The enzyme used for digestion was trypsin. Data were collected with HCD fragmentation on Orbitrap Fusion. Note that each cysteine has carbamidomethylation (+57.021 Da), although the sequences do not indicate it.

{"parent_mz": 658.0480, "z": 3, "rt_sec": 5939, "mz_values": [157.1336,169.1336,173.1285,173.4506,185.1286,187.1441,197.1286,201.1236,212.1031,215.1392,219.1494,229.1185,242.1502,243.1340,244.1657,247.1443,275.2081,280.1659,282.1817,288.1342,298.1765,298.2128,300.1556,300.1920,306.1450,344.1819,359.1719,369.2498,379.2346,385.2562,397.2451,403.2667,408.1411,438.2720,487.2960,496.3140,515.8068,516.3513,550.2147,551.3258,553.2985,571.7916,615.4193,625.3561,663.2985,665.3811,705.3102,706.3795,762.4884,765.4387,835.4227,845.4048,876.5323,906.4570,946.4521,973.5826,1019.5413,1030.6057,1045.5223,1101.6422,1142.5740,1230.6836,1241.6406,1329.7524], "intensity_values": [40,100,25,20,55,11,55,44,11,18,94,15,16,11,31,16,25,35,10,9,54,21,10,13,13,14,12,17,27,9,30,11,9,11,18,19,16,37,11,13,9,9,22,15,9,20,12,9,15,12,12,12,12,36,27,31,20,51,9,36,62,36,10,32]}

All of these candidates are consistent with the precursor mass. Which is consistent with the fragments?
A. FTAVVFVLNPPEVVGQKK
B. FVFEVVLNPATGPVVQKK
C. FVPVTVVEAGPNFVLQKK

Which one? C, FVPVTVVEAGPNFVLQKK. The b and y ion matches total 2 for A, 3 for B and 17 for C.

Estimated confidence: firm, 99%
Annotation:
a(2): 219.1494
b(2): 247.1443
y(2): 275.2081
internal PVT-H2O: 280.1659
internal VTV-H2O: 282.1817
internal PVT: 298.1765
internal VEA: 300.1556
internal VTV: 300.1920
internal PNF: 359.1719
y(3)-H2O: 385.2562
internal VPVT: 397.2451
y(3): 403.2667
y(8) 2+: 487.2960
internal PVTVV: 496.3140
y(9) 2+: 515.8068
y(4): 516.3513
y(10) 2+: 551.3258
y(5): 615.4193
internal PVTVVE: 625.3561
y(12) 2+: 665.3811
y(6): 762.4884
y(14) 2+: 765.4387
y(7): 876.5323
y(8): 973.5826
y(9): 1030.6057
y(10): 1101.6422
y(11): 1230.6836
y(12): 1329.7524